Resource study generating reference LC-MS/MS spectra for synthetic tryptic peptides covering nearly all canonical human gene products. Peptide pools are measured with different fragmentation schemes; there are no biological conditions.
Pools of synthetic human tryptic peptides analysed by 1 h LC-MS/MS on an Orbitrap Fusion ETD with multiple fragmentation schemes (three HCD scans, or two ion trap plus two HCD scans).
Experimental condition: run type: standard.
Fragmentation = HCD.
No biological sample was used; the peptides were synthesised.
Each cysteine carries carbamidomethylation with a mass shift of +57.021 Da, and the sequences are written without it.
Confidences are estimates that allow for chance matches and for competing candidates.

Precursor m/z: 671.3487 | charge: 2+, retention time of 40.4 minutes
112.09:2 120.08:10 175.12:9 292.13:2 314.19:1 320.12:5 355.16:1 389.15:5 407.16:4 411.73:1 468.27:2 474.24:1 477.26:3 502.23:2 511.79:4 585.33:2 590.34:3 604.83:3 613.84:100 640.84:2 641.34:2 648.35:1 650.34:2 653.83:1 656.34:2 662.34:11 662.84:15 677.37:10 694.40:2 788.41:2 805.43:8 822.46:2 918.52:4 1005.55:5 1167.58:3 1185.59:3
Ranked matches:
1. DGFSLQSLYRR - 99%
Modified residues: none
Molecular formula: C59H92N18O18
Calculated mass: 1340.6837 Da
Share of listed intensity explained: 93%
Bonds covered: 7 of 10
Precursor neutral mass: 1340.683 Da
Order not fixed by the main ion series: S7-R10
Assignments: 112.09 imm(R-NH3) | 120.08 imm(F) | 175.12 y(1) | 292.13 a(3) | 314.19 y(2)-NH3 | 320.12 b(3) | 389.15 b(4)-H2O | 407.16 b(4) | 411.73 y(6)++ | 468.27 y(7)++ | 477.26 y(3)-NH3 | 502.23 b(5)-H2O | 511.79 y(8)++ | 585.33 y(9)++ | 590.34 y(4)-NH3 | 604.83 y(10)-H2O++ | 613.84 y(10)++ | 662.34 precursor-H2O++ | 662.84 precursor-NH3++ | 677.37 y(5)-NH3 | 694.40 y(5) | 805.43 y(6)-NH3 | 822.46 y(6) | 918.52 y(7)-NH3 | 1005.55 y(8)-NH3 | 1167.58 b(10)